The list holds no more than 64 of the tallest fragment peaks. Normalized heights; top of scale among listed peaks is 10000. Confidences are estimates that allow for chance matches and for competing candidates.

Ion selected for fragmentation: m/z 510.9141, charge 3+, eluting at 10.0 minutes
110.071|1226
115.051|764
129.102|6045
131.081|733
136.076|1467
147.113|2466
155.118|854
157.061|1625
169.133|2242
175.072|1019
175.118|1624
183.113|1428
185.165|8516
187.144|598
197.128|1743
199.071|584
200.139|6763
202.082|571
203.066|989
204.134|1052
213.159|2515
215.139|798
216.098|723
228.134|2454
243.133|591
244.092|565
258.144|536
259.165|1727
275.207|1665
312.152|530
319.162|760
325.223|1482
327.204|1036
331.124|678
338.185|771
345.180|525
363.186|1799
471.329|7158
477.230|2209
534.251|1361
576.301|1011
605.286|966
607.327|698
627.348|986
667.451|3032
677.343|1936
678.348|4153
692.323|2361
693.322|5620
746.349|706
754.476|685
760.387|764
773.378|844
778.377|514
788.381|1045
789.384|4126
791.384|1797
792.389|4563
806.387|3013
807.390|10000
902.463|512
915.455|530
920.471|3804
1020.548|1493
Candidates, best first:
  SDNEDDTSPVPVKK (good, 90%)
Modifications: none
Theoretical neutral mass: 1529.7209 Da
Error: -0.3 ppm
Cleavages seen: 6 of 13
From protein: High mobility group protein I (LOC100577909, A0A7M7MV50)
Protein positions: 49-62
Stretches of unproven order: S1-D2, N3-T7, P9-V10, P11-V12
Peaks accounted for: 129.102 = y1-H2O; 147.113 = y1; 175.072 = a2; 203.066 = b2; 275.207 = y2; 471.329 = y4; 667.451 = y6; 754.476 = y7

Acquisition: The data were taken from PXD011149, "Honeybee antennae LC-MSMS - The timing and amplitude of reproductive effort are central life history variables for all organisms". Organism(s): Apis mellifera. Cleaved with trypsin. The mass spectrometer was Q Exactive.